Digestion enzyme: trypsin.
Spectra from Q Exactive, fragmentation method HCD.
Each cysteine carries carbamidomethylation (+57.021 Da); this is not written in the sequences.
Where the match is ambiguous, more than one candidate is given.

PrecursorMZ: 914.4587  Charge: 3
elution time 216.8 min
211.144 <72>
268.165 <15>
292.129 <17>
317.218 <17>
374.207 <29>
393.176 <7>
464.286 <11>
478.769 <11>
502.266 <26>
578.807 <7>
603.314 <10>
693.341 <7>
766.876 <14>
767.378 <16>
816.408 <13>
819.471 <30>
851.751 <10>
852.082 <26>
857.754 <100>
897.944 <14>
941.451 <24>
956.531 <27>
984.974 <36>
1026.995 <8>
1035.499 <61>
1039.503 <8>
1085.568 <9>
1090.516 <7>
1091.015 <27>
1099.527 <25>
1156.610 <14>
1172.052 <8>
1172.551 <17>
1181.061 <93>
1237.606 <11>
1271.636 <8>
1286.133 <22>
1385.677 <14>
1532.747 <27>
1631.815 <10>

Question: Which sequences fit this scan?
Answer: {"AVPIYQTSSYVFNDAEHGANLFGLK": "high"}

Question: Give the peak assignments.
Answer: 211.144 int. PI; 268.165 b3+; 292.129 int. YQ; 317.218 y3+; 374.207 int. PIY; 393.176 int. YQT; 464.286 y4+; 478.769 y9++; 502.266 int. PIYQ; 578.807 y11++; 603.314 int. PIYQT; 693.341 y13++; 766.876 y14++; 767.378 y14++ iso1; 816.408 y15++; 819.471 y8+; 857.754 y23+++; 897.944 y16++; 941.451 y17++; 956.531 y9+; 984.974 y18++; 1035.499 y19++; 1085.568 y10+; 1090.516 y20-H2O++; 1091.015 y20-NH3++; 1099.527 y20++; 1156.610 y11+; 1172.052 y21-H2O++; 1172.551 y21-NH3++; 1181.061 y21++; 1237.606 y22++; 1271.636 y12+; 1286.133 y23++; 1385.677 y13+; 1532.747 y14+; 1631.815 y15+